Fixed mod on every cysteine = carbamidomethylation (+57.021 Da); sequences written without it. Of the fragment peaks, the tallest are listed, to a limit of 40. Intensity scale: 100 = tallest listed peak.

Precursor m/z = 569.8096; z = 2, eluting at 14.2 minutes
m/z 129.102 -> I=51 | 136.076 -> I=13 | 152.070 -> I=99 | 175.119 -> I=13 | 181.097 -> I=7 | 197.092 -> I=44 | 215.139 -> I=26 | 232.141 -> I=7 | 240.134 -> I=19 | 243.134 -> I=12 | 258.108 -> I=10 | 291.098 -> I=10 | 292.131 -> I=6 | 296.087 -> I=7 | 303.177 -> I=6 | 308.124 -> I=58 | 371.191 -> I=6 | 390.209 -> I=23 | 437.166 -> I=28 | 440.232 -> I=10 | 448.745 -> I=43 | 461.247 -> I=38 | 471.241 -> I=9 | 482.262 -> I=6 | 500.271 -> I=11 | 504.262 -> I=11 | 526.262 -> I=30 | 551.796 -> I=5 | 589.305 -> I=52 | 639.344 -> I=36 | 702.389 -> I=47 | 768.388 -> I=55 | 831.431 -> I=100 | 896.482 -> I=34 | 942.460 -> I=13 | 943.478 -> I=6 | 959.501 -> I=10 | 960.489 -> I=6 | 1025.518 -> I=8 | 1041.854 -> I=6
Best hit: LEKEISTYR (prob. 99%)
PTMs: none | Chemical formula: C50H83N13O17 | Monoisotopic mass: 1137.6030 Da | Share of listed intensity explained: 32% | Cleavages seen: 6 of 8 | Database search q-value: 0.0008 | Neutral mass: 1137.605 Da | Residues whose order the peaks leave open: S6-Y8
Annotation:
175.119,y1
526.262,y4
639.344,y5
768.388,y6
896.482,y7
448.745,y7^2
1025.518,y8
243.134,b2
500.271,b4
440.232,y7-NH3^2
504.262,y8-H2O^2
482.262,b4-H2O
215.139,a2
136.076,imm(Y)

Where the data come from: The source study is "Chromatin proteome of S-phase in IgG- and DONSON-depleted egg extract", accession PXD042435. The sample was taken from Xenopus laevis. Conditions of this sample: material: egg extract replicating chromatin; fraction: band 08. Enzyme used for proteolysis: trypsin. What were the spectra measured on? Orbitrap Fusion Lumos.